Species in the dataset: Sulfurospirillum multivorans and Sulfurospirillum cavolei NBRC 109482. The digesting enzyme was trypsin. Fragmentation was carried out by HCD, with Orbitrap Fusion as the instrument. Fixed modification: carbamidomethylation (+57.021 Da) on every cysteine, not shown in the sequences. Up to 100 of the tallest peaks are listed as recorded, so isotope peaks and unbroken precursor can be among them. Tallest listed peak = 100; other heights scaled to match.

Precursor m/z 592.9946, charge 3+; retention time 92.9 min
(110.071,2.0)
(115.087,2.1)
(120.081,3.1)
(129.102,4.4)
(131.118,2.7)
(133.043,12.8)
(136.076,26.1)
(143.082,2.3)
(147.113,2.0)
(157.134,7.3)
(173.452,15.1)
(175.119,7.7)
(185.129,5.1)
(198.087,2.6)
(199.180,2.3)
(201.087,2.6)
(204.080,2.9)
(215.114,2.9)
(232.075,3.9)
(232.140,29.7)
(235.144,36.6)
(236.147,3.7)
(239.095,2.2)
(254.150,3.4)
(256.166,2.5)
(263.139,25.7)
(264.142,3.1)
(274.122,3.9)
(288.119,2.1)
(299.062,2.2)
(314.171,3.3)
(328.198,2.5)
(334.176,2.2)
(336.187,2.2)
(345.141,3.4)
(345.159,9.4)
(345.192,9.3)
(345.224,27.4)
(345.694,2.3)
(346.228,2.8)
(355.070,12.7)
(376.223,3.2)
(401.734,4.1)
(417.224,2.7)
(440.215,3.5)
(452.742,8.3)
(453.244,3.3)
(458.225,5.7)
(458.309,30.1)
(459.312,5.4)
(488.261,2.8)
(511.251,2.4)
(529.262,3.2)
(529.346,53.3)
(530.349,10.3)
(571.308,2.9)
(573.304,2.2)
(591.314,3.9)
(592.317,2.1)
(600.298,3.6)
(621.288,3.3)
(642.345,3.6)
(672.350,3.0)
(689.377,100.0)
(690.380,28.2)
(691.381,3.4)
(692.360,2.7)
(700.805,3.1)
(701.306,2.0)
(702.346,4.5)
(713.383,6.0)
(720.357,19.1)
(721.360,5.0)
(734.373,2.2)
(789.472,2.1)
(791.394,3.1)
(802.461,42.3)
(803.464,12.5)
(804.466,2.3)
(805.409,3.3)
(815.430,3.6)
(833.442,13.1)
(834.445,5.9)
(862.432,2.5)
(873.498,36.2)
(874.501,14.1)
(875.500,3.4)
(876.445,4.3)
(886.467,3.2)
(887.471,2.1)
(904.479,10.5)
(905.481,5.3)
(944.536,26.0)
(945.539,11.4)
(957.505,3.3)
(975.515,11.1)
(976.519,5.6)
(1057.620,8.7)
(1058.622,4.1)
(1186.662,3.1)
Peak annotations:
175.12	y1 +R
232.14	y2 +G
345.22	y3 +L
458.31	y4 +L
529.35	y5 +A
689.38	y6 +C
345.19	y6^2
802.46	y7 +L
401.73	y7^2
873.50	y8 +A
944.54	y9 +A
1057.62	y10 +L
1186.66	y11 +E
263.14	b2 +VY
376.22	b3 +L
591.31	b6 +GSA
720.36	b7 +E
833.44	b8 +L
904.48	b9 +A
975.52	b10 +A
215.11	y2-17
328.20	y3-17
672.35	y6-17
573.30	b6-18
702.35	b7-18
815.43	b8-18
886.47	b9-18
957.51	b10-18
235.14	a2
692.36	a7
115.09	internal-AA-28
143.08	internal-AA
157.13	internal-LA-28
185.13	internal-LA
201.09	internal-AE
204.08	internal-CA-28
232.08	internal-CA
256.17	internal-LAA
274.12	internal-LC
288.12	internal-SAE
314.17	internal-AEL
334.18	internal-YLG
345.14	internal-GSAE
345.16	internal-ALC
133.04	C(cam) immonium
136.08	Y immonium
236.15	a2 M+1
264.14	b2 M+1
345.69	y6^2 M+1
346.23	y3 M+1
459.31	y4 M+1
530.35	y5 M+1
592.32	b6 M+1
690.38	y6 M+1
691.38	y6 M+2
721.36	b7 M+1
803.46	y7 M+1
804.47	y7 M+2
834.45	b8 M+1
874.50	y8 M+1
875.50	y8 M+2
887.47	b9-18 M+1
905.48	b9 M+1
945.54	y9 M+1
976.52	b10 M+1
1058.62	y10 M+1
Ranked matches:
* VYLGSAELAALCALLGR, probability 99%
Modified residues: only the fixed ones
Molecular formula: C79H133N21O23S
Calculated monoisotopic mass: 1775.9604 Da
Mass error: +0.9 ppm
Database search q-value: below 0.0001